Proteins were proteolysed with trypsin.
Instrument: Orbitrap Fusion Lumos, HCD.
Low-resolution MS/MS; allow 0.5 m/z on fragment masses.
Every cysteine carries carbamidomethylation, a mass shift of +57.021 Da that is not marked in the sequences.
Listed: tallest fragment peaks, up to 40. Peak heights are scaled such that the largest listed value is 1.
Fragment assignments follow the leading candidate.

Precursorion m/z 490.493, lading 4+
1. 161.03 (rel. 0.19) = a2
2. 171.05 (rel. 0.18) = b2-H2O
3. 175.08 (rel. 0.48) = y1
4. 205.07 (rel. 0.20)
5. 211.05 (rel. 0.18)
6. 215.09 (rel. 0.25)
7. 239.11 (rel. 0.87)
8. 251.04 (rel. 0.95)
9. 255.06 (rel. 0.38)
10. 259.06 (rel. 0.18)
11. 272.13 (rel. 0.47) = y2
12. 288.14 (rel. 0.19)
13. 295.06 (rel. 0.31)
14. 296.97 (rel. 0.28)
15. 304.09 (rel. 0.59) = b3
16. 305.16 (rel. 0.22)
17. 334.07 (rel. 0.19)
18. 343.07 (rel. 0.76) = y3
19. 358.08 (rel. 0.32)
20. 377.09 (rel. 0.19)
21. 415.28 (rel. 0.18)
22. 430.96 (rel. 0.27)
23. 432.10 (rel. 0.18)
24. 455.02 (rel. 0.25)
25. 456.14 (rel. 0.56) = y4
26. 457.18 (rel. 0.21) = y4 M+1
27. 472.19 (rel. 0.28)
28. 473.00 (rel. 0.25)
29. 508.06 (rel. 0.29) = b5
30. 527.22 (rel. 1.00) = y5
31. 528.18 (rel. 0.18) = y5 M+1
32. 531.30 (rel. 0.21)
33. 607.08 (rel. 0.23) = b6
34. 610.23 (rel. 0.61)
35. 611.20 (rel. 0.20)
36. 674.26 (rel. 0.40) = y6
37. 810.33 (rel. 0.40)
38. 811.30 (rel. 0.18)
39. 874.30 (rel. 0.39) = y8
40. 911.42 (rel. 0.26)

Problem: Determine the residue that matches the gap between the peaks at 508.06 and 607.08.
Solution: For a gap of 99.02, the match is valine (V), with residue mass 99.07.

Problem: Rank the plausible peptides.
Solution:
- MGDFGVVDYTSLM(+15.99)ALAPR - 98%

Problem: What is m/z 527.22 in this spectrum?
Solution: m/z 527.22 is y5: the last 5 residues (ALAPR), charge 1+.